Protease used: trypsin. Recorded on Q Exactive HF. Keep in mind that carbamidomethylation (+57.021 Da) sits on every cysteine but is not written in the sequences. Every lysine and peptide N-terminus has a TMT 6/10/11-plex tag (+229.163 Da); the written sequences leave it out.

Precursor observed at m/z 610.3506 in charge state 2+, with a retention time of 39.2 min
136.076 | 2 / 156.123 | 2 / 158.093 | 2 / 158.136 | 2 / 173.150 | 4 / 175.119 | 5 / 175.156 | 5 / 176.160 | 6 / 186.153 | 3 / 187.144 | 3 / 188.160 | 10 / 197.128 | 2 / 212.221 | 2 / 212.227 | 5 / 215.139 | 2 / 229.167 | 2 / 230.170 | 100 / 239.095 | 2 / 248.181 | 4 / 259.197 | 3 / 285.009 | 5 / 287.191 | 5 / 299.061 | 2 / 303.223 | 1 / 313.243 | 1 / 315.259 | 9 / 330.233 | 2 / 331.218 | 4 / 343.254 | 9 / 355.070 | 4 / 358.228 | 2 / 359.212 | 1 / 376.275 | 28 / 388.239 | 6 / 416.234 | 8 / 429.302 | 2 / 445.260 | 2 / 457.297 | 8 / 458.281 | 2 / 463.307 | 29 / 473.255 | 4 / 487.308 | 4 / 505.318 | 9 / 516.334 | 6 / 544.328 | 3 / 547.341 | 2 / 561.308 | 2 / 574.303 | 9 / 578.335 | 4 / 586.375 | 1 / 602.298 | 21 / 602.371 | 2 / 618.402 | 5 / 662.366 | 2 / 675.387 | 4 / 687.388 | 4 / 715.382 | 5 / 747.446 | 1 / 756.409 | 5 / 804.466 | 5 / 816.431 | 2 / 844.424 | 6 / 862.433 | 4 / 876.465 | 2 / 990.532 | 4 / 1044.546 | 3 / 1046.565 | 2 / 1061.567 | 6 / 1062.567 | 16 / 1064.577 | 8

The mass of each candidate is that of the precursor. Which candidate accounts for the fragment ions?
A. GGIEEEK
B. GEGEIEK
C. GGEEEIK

B, namely GEGEIEK. Matched b and y ions by option: 6 for A, 11 for B and 7 for C.

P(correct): 0.99
What each peak is: tag ion (230.170), y1 (376.275), b4 (602.298), a4 (574.303), y2 (505.318), b2 (416.234), a2 (388.239), b6 (844.424), b5 (715.382), y3 (618.402), b1 (287.191), y5 (804.466), y2-H2O (487.308), a5 (687.388), b3 (473.255), a1 (259.197), a3 (445.260), a6 (816.431), y4 (747.446)